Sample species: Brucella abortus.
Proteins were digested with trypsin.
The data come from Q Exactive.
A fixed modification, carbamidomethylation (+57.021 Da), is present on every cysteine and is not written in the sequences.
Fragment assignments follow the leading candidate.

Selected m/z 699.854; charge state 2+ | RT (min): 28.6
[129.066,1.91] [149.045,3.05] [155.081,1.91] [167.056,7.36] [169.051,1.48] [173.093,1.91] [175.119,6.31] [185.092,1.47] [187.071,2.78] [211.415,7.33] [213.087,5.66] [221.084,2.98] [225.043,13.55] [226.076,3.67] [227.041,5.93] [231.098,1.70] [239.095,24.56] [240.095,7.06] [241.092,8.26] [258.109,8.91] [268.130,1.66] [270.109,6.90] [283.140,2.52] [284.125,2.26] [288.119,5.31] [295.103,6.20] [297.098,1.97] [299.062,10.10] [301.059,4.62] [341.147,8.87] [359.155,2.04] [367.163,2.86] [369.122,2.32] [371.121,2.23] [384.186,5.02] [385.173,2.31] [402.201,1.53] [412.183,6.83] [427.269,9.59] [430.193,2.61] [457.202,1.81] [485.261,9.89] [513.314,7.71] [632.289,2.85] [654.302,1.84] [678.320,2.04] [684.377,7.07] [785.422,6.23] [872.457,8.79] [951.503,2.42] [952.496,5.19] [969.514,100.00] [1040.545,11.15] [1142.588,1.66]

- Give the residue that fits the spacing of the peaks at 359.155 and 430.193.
  The spacing comes out at 71.038. That corresponds to alanine (A), residue mass 71.037.

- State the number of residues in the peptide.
  It contains 14 residues.

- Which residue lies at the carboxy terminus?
  Arginine, i.e. R.

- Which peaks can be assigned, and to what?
  175.119: y1, 513.314: y4, 684.377: y6, 785.422: y7, 872.457: y8, 969.514: y9, 485.261: y9²⁺, 1040.545: y10, 129.066: b2, 258.109: b3, 359.155: b4, 430.193: b5, 951.503: y9-H2O, 952.496: y9-NH3, 240.095: b3-H2O, 341.147: b4-H2O, 412.183: b5-H2O, 402.201: a5, 155.081: int. TA-H2O, 173.093: int. TA, 185.092: int. PS, 187.071: int. GE, 213.087: int. ET-H2O, 231.098: int. ET, 270.109: int. GET-H2O, 288.119: int. GET, 457.202: int. PSTGN

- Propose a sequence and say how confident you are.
  AGETAPSTGNPLQR, confident

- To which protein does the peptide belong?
  AMP nucleosidase (amn, Q57EB7), residues 248 to 261.

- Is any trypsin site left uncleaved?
  There are none.

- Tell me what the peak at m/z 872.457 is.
  m/z: 872.457 | Ion: y8 | Description: the last 8 residues (STGNPLQR), charge 1+